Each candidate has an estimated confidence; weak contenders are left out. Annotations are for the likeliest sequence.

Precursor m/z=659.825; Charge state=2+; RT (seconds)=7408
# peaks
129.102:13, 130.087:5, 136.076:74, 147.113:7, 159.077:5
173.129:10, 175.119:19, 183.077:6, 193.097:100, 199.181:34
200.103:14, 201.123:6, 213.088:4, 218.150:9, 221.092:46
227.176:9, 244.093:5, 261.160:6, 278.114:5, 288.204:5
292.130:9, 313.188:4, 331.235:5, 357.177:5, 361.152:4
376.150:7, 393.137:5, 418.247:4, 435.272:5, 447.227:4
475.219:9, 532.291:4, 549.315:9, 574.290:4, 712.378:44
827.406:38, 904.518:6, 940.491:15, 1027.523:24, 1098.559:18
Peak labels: y1 +R at 175.119 | y2 +L at 288.204 | y3 +F at 435.272 | y4 +N at 549.315 | y5 +Y at 712.378 | y6 +D at 827.406 | y7 +L at 940.491 | y8 +S at 1027.523 | y9 +A at 1098.559 | b2 +GY at 221.092 | b3 +A at 292.130 | y3-NH3 at 418.247 | y4-NH3 at 532.291 | b4-H2O at 361.152 | a2 at 193.097 | int AS at 159.077 | int SL-CO at 173.129 | int SL at 201.123 | int FL at 261.160 | int YN at 278.114 | imm(Y) at 136.076
Top candidate: GYASLDYNFLR 99%
Molecular formula: C61H87N15O18
Theoretical neutral mass: 1317.6354 Da
Bond coverage: 9 of 10
Protein match: Elongation factor 4 (lepA, B4F049)
Taxon: Proteus mirabilis
Order taken from the database: G1-Y2

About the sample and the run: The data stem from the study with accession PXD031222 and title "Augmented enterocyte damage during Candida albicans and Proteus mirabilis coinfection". The study's record names Candida albicans and Proteus mirabilis HI4320. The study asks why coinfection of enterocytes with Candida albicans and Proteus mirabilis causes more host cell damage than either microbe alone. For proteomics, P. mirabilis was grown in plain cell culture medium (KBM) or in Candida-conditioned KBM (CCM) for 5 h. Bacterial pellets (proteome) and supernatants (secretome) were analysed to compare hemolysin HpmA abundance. The sample: strain: HI4320; medium: KBM cell culture medium; treatment: none (unconditioned medium); time: 5 h. Cleaved with trypsin. Measured on Q Exactive HF.